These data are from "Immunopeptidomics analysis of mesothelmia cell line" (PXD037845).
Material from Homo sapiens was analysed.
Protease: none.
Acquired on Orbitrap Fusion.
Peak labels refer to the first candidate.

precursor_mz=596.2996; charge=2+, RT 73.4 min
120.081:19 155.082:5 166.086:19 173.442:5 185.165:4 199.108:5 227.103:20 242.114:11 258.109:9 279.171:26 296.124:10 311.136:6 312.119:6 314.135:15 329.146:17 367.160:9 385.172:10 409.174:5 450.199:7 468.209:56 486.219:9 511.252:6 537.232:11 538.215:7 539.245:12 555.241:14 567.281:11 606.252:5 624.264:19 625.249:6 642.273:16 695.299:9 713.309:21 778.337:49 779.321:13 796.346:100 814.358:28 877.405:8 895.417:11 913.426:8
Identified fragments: y1 at 166.09, y2 at 279.17, b2 at 258.11, b3 at 329.15, b5 at 555.24, b6 at 642.27, b7 at 713.31, b8 at 814.36, b9 at 913.43, b3-H2O at 311.14, b3-NH3 at 312.12, b4-NH3 at 409.17, b5-H2O at 537.23, b5-NH3 at 538.22, b6-H2O at 624.26, b6-NH3 at 625.25, b7-H2O at 695.30, b8-H2O at 796.35, b9-H2O at 895.42, int PE-CO at 199.11, int PE at 227.10, int PES-H2O at 296.12, int PES at 314.14, int APES at 385.17, int PESAT at 486.22, imm(F) at 120.08
Candidate: QEAPESATVIF, 0.99
Elemental formula: C53H82N12O19; Monoisotopic mass: 1190.5819 Da; Share of listed intensity explained: 68%; Bonds covered: 8 of 10; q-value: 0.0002; Source protein: Tyrosyl-DNA phosphodiesterase 2 (TDP2, O95551); Residues the ladder does not order: Q1-E2, P4-E5